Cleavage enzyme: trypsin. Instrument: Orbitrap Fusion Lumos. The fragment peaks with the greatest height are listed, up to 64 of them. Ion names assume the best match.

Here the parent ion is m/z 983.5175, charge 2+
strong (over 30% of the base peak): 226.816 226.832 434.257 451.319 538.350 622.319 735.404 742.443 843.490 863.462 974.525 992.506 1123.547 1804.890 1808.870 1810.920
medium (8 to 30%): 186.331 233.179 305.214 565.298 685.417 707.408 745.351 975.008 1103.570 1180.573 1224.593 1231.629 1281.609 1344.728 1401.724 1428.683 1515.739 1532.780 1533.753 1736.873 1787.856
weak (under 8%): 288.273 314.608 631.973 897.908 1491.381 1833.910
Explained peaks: 305.214 -> tag ion | 434.257 -> b_1 | 451.319 -> y_1 | 538.350 -> y_2 | 565.298 -> b_2 | 622.319 -> b_3 | 685.417 -> y_3 | 707.408 -> a_4 | 735.404 -> b_4 | 742.443 -> y_4 | 843.490 -> y_5 | 863.462 -> b_5 | 974.525 -> y_6 | 975.008 -> parent-NH3^2+ | 992.506 -> b_6 | 1103.570 -> y_7 | 1123.547 -> b_7 | 1224.593 -> b_8 | 1231.629 -> y_8 | 1281.609 -> b_9 | 1344.728 -> y_9 | 1428.683 -> b_10 | 1532.780 -> y_11
Peptide call: [TMTpro]-EMGLQEMTGFSK[TMTpro] [99%]
Mods: a TMTpro tag on the N-terminus and a TMTpro tag on K12; Molecular formula: C73[13C]14H142N16[15N]4O26S2; Theoretical neutral mass: 1965.0197 Da; Error: +0.4 ppm; Matched intensity: 58%; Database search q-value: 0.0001; Precursor neutral mass: 1965.020 Da; Order not fixed by the main ion series: none